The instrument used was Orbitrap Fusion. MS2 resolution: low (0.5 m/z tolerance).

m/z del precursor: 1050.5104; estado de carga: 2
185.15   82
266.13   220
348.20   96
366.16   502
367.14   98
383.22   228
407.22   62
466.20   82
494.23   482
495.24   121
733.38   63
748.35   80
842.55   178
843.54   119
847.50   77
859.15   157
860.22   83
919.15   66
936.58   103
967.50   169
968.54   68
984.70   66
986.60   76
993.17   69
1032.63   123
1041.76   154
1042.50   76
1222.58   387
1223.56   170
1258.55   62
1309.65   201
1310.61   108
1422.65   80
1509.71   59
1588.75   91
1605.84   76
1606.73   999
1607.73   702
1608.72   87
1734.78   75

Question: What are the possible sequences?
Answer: DLHQPSLSPASPHSQGFER[Label:13C(6)15N(4)], 0.99

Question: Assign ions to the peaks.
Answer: 185.15 [y1] | 348.20 [b3-H2O] | 366.16 [b3] | 367.14 [b3+i] | 466.20 [a4] | 494.23 [b4] | 495.24 [b4+i] | 733.38 [y6] | 859.15 [y16-H2O²⁺] | 936.58 [y17²⁺] | 967.50 [y8] | 968.54 [y8+i] | 993.17 [y18²⁺] | 1041.76 [precursor-H2O²⁺] | 1222.58 [y11] | 1223.56 [y11+i] | 1309.65 [y12] | 1310.61 [y12+i] | 1422.65 [y13] | 1509.71 [y14] | 1588.75 [y15-H2O] | 1606.73 [y15] | 1607.73 [y15+i] | 1734.78 [y16]

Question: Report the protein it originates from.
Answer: Oxysterol-binding protein-related protein 8 (OSBPL8, Q9BZF1), residues 58 to 76.

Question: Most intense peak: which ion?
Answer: That's y15 at m/z 1606.73, in other words the last 15 residues (PSLSPASPHSQGFER), charge 1+.

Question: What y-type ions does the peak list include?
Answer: y1, y6, y8, y11, y12, y13, y14, y15, y16, y17 and y18.

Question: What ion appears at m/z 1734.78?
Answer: The peak at m/z 1734.78 belongs to y16, i.e. the last 16 residues (QPSLSPASPHSQGFER), charge 1+.